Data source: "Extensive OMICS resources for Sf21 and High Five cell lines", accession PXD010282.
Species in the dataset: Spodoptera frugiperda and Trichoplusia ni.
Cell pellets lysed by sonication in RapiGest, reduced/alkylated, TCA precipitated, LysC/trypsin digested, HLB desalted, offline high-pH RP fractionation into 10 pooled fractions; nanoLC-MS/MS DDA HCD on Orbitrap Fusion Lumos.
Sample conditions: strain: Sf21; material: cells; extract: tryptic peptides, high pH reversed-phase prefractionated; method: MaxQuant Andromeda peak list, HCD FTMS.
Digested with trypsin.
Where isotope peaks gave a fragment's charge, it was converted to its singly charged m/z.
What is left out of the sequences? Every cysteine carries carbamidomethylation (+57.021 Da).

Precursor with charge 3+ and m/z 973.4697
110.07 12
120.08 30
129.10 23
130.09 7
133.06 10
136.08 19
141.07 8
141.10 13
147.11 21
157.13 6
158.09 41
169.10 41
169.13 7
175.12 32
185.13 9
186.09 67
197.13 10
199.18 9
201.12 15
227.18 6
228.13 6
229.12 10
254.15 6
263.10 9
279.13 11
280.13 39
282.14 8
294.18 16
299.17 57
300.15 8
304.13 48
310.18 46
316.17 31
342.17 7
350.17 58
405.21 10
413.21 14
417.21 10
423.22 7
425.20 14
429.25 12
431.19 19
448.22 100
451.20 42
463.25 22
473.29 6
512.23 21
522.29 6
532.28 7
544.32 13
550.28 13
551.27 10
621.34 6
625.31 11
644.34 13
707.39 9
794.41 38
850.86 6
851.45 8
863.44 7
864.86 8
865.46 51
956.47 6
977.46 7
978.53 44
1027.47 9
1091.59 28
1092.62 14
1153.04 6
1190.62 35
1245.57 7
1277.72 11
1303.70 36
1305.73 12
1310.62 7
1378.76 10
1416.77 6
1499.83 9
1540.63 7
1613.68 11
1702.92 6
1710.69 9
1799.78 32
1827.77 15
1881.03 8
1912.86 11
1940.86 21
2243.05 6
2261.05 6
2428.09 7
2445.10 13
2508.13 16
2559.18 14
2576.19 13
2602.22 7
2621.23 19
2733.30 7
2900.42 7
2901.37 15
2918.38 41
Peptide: NAILSDEIYCPPETSVLLASYAVQAR and a calcium ion in place of two protons (+37.947 Da), position not fixed by the fragments, probability 0.90
Peak annotations: 186.09 = b2 | 299.17 = b3 | 865.46 = y8 | 978.53 = y9 | 158.09 = a2 | 2918.38 = parent | 794.41 = y7 | 1799.78 = a16 | 175.12 = y1 | 1940.86 = b17 | 512.23 = int. PPETS | 136.08 = Y immonium | 1827.77 = b16 | 425.20 = int. PPET | 544.32 = y5 | 1277.72 = y12 | 1912.86 = a17 | 1378.76 = y13 | 1710.69 = b15-18 | 707.39 = y6 | 282.14 = b3-17 | 851.45 = y16^2 | 2733.30 = y24 | 2602.22 = y23-18 | 1245.57 = y22-17^2 | 1310.62 = y23^2 | 1540.63 = b13 | 2428.09 = b22-18 | 473.29 = y4 | 1153.04 = y20^2